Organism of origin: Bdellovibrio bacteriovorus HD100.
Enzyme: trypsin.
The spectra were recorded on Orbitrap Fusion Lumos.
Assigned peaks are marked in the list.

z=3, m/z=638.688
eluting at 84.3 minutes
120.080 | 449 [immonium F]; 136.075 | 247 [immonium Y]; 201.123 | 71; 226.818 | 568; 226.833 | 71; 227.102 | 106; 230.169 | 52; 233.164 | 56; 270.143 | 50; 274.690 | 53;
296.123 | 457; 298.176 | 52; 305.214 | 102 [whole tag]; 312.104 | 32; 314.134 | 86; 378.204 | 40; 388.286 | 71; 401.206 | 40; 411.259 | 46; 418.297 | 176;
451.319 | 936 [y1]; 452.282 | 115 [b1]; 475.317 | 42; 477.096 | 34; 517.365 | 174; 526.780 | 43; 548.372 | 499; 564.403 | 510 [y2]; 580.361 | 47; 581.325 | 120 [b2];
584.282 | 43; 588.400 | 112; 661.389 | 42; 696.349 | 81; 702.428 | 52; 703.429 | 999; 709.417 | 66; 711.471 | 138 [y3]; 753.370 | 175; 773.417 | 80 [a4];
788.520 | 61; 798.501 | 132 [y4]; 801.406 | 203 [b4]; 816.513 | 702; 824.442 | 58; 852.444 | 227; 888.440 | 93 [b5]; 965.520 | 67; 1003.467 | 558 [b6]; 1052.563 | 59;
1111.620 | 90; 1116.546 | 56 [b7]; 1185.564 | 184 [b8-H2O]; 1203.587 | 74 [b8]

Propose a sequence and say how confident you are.
1) (tmtpro)-FEGYSDLSFIK(tmtpro) (confident, 99%)

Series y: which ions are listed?
y1, y2, y3 and y4.

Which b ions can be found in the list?
b1, b2, b4, b5, b6, b7 and b8.

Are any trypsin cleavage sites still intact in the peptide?
None.